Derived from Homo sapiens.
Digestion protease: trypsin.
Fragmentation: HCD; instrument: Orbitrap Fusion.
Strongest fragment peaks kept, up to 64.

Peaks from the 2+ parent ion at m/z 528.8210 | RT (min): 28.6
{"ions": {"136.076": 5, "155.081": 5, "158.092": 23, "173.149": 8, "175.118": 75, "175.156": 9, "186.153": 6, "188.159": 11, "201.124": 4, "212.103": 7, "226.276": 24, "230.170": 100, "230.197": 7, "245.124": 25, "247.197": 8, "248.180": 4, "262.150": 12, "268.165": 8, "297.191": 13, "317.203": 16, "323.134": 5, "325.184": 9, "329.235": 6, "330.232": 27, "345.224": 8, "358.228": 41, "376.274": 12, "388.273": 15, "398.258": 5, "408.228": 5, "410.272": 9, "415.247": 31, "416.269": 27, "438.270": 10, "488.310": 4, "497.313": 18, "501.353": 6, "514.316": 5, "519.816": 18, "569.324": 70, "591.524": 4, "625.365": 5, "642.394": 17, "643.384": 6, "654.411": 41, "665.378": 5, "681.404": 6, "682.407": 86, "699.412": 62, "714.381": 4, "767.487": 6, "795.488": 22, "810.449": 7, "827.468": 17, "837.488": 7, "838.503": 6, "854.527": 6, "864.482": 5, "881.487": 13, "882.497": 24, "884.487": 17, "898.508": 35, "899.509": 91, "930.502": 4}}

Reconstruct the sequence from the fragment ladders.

The precursor ion at m/z 528.8210 carries charge 2+, so its neutral mass is 1055.627 Da.

From the C-terminus, the y series, with water plus one proton (19.018) as its origin:
y1 175.118: +156.100 = R
y2 262.150: +87.032 = S
y? 642.394: +380.244 = residues left unassigned
y? 699.412: +57.018 = G
Remainder from the last y ion to MH+: 357.22 = Q with the terminal +229.16

The b-ion series, read from the N-terminus, with a start of 1.007 (one proton):
b1 358.228: +357.221 = Q with the terminal +229.16
b2 415.247: +57.019 = G
b4 569.324: +154.077 = a gap that could be G + P
b5 682.407: +113.083 = L/I
b6 795.488: +113.081 = L/I
Subtracting water and the last b ion from MH+: 243.14 = a gap that could be R + S

The steps fix [TMT6plex]-QG{154.077}LLSR, where a mass stands for residues that they leave open. Mass does not tell L from I, so L stands for either.

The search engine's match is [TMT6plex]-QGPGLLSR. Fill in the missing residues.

PG accounts for the 154.077 gap (calc. 154.074).
Whole peptide: calculated 1055.629 Da, measured 1055.627.

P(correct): 99%
Fragment annotation:
175.118  y1
262.150  y2
642.394  y6
699.412  y7
358.228  b1
415.247  b2
569.324  b4
682.407  b5
795.488  b6
158.092  y1-NH3
245.124  y2-NH3
625.365  y6-NH3
681.404  y7-H2O
665.378  b5-NH3
330.232  a1
654.411  a5
519.816  precursor-H2O(2+)
155.081  int GP
201.124  int LS
212.103  int GPG
268.165  int PGL
325.184  int GPGL
230.170  cleaved tag